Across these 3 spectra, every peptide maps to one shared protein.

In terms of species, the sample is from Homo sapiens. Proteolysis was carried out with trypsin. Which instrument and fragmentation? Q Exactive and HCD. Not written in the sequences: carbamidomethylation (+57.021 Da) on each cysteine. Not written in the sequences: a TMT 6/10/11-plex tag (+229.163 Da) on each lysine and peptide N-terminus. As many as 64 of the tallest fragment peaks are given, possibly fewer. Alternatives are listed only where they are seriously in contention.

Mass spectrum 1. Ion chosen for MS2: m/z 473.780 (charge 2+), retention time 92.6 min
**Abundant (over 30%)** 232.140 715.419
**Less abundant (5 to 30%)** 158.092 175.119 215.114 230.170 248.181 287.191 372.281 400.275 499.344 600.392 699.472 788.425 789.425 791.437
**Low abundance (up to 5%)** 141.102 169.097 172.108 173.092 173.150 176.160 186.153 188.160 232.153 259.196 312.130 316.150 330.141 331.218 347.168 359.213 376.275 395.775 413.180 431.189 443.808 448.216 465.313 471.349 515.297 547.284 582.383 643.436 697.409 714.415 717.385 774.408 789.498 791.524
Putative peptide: GIVTDGR
Match probability: 0.99
Alternative assignments: none close
What each peak is:
175.119,y1 +R
232.140,y2 +G
347.168,y3 +D
448.216,y4 +T
547.284,y5 +V
287.191,b1 +G
400.275,b2 +I
499.344,b3 +V
600.392,b4 +T
715.419,b5 +D
158.092,y1-NH3
215.114,y2-NH3
330.141,y3-NH3
431.189,y4-NH3
582.383,b4-H2O
697.409,b5-H2O
259.196,a1
372.281,a2
471.349,a3
316.150,int VTD
230.170,whole tag

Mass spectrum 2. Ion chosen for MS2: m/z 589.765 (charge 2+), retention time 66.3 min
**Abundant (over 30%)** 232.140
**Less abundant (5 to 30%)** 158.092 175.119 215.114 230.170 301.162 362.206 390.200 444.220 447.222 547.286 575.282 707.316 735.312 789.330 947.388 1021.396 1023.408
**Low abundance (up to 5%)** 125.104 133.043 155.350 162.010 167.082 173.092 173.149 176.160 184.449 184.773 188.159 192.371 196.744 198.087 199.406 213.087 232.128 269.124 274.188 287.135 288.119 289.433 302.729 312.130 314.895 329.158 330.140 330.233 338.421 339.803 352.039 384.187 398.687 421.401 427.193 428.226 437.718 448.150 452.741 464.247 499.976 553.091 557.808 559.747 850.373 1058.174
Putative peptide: CGQCPDGR
Match probability: 0.99
Alternative assignments: none close
What each peak is:
175.119,y1 +R
232.140,y2 +G
444.220,y4 +PD
789.330,y7 +GQC
390.200,b1 +C
447.222,b2 +G
575.282,b3 +Q
735.312,b4 +C
947.388,b6 +PD
158.092,y1-NH3
215.114,y2-NH3
329.158,y3-H2O
330.140,y3-NH3
427.193,y4-NH3
362.206,a1
547.286,a3
707.316,a4
213.087,int PD
133.043,immonium C(cam)
230.170,whole tag

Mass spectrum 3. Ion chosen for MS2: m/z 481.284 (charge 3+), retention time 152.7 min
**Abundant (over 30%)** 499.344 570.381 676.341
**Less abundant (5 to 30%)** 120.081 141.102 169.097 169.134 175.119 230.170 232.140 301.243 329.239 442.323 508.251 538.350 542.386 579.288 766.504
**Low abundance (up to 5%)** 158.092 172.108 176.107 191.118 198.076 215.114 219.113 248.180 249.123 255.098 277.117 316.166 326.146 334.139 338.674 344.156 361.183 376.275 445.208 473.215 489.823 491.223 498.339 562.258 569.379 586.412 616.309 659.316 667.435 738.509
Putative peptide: VLGAPVPAFEGR
Match probability: 0.99
Alternative assignments: none close
What each peak is:
175.119,y1 +R
232.140,y2 +G
361.183,y3 +E
508.251,y4 +F
579.288,y5 +A
676.341,y6 +P
338.674,y6 2+
329.239,b1 +V
442.323,b2 +L
499.344,b3 +G
570.381,b4 +A
667.435,b5 +P
766.504,b6 +V
158.092,y1-NH3
215.114,y2-NH3
344.156,y3-NH3
491.223,y4-NH3
562.258,y5-NH3
659.316,y6-NH3
301.243,a1
542.386,a4
738.509,a6
141.102,int AP-CO
169.097,int AP
191.118,int AF-CO
219.113,int AF
249.123,int FE-CO
277.117,int FE
316.166,int PAF
334.139,int FEG
445.208,int PAFE
120.081,immonium F
230.170,whole tag

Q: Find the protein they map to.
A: Agrin (AGRN, O00468).